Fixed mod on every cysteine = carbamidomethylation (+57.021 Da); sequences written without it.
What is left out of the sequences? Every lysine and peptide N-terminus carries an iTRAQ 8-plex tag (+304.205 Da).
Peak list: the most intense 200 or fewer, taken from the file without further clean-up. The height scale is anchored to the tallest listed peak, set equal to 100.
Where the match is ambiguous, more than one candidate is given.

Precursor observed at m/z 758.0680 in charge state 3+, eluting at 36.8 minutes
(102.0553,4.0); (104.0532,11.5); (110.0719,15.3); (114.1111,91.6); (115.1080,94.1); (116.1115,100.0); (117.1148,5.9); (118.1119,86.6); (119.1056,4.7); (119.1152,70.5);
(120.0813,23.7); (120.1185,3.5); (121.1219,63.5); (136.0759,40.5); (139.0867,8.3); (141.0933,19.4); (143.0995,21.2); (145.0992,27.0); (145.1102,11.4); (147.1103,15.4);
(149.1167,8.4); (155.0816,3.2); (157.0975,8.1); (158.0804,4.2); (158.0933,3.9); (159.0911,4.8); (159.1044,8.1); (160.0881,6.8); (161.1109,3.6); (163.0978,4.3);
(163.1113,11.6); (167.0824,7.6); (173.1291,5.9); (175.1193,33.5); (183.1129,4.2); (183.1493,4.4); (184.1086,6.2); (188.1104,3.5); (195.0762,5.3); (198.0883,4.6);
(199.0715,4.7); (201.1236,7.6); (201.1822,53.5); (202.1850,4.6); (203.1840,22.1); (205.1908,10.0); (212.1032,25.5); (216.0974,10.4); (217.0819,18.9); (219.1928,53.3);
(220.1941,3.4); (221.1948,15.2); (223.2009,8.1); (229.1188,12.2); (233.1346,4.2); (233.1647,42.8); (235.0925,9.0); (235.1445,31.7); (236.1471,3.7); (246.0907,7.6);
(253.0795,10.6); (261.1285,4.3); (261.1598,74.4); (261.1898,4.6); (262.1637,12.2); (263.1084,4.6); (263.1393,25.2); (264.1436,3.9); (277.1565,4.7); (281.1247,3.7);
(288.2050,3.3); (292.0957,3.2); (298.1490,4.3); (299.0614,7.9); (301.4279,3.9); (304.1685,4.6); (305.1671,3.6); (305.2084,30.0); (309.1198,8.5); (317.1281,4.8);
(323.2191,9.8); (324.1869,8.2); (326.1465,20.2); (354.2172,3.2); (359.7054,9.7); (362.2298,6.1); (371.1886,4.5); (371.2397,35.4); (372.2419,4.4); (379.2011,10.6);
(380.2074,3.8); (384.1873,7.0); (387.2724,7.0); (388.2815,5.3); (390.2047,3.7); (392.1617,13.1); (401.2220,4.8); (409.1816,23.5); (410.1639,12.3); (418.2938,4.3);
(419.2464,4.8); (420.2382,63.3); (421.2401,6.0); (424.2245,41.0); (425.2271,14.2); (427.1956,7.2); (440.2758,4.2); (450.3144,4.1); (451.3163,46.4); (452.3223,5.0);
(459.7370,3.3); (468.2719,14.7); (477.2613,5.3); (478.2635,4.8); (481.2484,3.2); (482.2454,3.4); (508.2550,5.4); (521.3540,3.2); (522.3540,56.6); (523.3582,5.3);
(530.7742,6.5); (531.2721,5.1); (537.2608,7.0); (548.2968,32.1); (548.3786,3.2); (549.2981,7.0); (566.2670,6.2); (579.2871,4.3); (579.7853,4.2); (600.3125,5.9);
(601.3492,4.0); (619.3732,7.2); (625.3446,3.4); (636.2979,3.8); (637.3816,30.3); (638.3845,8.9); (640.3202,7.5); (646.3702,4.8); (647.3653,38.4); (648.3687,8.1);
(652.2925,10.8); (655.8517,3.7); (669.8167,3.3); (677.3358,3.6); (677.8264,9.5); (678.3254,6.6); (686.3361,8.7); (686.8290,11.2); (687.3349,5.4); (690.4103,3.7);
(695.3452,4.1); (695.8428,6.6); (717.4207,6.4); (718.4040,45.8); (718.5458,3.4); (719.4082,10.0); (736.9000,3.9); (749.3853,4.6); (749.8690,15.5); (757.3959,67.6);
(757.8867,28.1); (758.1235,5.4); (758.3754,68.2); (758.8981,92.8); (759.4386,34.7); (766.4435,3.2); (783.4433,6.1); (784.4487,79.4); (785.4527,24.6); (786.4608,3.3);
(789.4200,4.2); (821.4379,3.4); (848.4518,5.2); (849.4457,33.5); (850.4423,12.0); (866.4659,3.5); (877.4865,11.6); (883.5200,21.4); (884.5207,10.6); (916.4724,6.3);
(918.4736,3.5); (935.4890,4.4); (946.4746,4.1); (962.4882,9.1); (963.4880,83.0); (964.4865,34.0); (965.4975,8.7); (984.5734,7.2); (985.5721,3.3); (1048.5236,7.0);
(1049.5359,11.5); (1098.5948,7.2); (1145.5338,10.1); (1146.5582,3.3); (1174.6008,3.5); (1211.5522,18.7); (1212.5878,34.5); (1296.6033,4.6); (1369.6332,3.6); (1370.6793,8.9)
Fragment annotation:
- y1 +K, 451.3163
- y2 +A, 522.3540
- y3 +D, 637.3816
- y4 +F, 784.4487
- y5 +V, 883.5200
- y6 +T, 984.5734
- y7 +N, 1098.5948
- b1 +N[+0.9840], 420.2382
- b2 +Q, 548.2968
- b3 +V, 647.3653
- b4 +A, 718.4040
- b5 +M, 849.4457
- b6 +N, 963.4880
- y4-H2O, 766.4435
- y14-NH3 2+, 918.4736
- a3, 619.3732
- a4, 690.4103
- a6, 935.4890
- int. AMN, 317.1281
- int. NPN, 326.1465
- int. PNNT, 427.1956
- Imm-M, 104.0532
- reporter, 114.1111
- reporter, 115.1080
- reporter, 116.1115
- reporter, 117.1148
- reporter, 118.1119
- reporter, 119.1056
- reporter, 119.1152
- reporter, 120.1185
- reporter, 121.1219
- b1 13C, 421.2401
- y1 13C, 452.3223
- y2 13C, 523.3582
- b2 13C, 549.2981
- y3 13C, 638.3845
- b3 13C, 648.3687
- b4 13C, 719.4082
- y4 13C, 785.4527
- y4 13C2, 786.4608
- b5 13C, 850.4423
- y5 13C, 884.5207
- b6 13C, 964.4865
- b6 13C2, 965.4975
- y6 13C, 985.5721
Suggested sequence: N[+0.9840]QVAMNPNNTVFDAK (prob. 95%)
Backbone bonds with an ion: 13 of 14
Precursor neutral mass: 2271.182 Da
Order not fixed by the main ion series: P7-N8

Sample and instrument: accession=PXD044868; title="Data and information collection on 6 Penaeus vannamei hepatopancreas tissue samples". Source organism: Penaeus vannamei. Sample conditions: material: hepatopancreas; treatment: white spot syndrome virus infection; time: 12 h post infection. The digesting enzyme was trypsin. The instrument used was Q Exactive HF.